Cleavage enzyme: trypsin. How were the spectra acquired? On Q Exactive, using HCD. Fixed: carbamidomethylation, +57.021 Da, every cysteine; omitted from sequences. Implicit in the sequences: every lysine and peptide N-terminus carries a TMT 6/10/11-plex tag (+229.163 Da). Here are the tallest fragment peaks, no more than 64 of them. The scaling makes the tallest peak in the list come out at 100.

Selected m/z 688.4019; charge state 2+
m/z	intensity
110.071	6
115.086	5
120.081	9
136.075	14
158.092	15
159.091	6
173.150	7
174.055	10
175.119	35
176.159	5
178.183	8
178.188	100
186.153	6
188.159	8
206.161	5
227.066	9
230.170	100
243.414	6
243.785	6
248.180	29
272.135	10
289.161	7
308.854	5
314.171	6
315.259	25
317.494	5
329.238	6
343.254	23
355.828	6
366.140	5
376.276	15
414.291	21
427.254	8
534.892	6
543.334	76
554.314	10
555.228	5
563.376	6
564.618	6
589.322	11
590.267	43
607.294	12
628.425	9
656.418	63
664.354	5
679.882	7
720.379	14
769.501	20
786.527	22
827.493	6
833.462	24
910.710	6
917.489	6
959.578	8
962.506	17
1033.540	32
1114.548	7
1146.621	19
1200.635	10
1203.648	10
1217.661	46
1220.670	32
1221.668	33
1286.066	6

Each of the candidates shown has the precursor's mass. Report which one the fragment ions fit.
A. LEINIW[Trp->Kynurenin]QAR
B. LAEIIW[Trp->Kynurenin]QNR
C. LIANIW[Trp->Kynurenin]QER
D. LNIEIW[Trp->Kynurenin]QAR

Choose B, LAEIIW[Trp->Kynurenin]QNR. b and y ions that find a matching peak: 3 for A, 13 for B, 3 for C and 3 for D.

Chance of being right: 0.90
Ions assigned:
  158.092 y1-NH3
  159.091 imm W
  175.119 y1
  230.170 cleaved tag
  272.135 y2-NH3
  289.161 y2
  314.171 int. AEI
  315.259 a1
  343.254 b1
  414.291 b2
  427.254 int. AEII
  543.334 b3
  590.267 y4-NH3
  607.294 y4
  628.425 a4
  656.418 b4
  679.882 precursor-NH3++
  720.379 y5
  769.501 b5
  833.462 y6
  959.578 b6
  962.506 y7
  1033.540 y8